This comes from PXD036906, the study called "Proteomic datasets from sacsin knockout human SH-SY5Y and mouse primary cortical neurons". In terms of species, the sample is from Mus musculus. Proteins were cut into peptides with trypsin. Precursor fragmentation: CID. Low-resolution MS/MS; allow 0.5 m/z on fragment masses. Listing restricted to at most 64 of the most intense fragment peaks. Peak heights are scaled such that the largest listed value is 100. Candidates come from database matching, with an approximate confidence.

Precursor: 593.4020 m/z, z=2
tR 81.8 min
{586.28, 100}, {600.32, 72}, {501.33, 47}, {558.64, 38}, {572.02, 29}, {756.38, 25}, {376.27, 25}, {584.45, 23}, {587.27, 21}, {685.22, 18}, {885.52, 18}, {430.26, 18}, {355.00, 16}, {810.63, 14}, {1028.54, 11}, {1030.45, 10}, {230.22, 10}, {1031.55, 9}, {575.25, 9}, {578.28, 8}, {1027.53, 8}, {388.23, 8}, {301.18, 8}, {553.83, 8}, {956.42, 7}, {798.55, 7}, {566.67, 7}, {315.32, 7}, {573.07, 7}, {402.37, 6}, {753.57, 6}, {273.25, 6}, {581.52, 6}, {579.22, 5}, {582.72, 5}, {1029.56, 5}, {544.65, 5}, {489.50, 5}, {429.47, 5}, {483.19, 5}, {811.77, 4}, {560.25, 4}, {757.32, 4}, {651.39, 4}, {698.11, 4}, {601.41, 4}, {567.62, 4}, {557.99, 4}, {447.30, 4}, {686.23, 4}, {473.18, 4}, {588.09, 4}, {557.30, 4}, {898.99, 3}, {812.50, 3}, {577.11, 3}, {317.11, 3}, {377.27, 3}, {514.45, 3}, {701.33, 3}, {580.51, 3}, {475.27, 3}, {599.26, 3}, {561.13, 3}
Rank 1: (tmt)-ASLVPLK(tmt) (secure, 99%)
Calculated mass: 1184.7898 Da | Matched intensity: 49% | Bond coverage: 5 of 6 | Neutral mass: 1184.789 Da
Ions assigned: 273.25 is a1; 301.18 is b1; 376.27 is y1; 377.27 is y1 isotope; 388.23 is b2; 501.33 is b3; 584.45 is precursor-H2O 2+; 586.28 is y3; 587.27 is y3 isotope; 600.32 is b4; 601.41 is b4 isotope; 798.55 is y5; 810.63 is b6; 811.77 is b6 isotope; 885.52 is y6